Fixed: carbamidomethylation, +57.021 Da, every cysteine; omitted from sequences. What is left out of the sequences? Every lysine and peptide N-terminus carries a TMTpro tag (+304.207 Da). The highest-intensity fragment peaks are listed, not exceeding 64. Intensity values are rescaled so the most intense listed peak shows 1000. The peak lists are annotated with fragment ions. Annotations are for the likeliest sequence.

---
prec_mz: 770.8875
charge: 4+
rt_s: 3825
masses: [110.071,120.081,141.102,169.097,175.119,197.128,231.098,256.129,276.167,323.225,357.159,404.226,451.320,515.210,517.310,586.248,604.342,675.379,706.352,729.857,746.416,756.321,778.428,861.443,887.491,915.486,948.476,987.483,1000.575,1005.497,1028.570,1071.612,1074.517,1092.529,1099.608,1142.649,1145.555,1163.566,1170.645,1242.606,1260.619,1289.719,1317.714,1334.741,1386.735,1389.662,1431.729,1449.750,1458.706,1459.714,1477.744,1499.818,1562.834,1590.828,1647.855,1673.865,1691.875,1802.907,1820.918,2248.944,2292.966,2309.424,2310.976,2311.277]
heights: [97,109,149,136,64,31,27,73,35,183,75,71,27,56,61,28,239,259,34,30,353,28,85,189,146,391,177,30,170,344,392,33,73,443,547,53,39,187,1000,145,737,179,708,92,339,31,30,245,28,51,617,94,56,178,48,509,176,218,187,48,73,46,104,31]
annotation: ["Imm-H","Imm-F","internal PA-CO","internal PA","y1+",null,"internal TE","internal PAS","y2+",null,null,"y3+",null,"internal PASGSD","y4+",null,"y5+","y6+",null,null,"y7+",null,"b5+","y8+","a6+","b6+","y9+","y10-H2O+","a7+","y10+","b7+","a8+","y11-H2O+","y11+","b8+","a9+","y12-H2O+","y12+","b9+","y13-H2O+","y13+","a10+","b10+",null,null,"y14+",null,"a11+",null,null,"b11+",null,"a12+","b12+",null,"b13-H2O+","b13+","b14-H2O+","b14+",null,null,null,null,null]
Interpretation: LSSGEHIAAFCLTEPASGSDAASIQTR (prob. 0.99)
PTMs: only the fixed ones; Formula: C124[13C]7H211N35[15N]2O46S; Calculated monoisotopic mass: 3079.5205 Da; Error: +0.1 ppm; Explained intensity: 88%; Bonds covered: 22 of 26; Protein: Complex I assembly factor ACAD9, mitochondrial (Acad9, B1WC61); Residues: 173-199; Observed mass: 3079.521 Da

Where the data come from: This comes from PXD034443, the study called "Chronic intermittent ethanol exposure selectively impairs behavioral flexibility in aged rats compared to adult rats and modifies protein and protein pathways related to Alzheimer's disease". This sample is of Rattus norvegicus origin. Sample conditions: material: hippocampus; time: young adult (8 weeks old at start); tmt mix: ethanol gavage and water gavage rats; fraction: 1. The proteins underwent trypsin digestion. Mass spectrometer used: Q Exactive HF.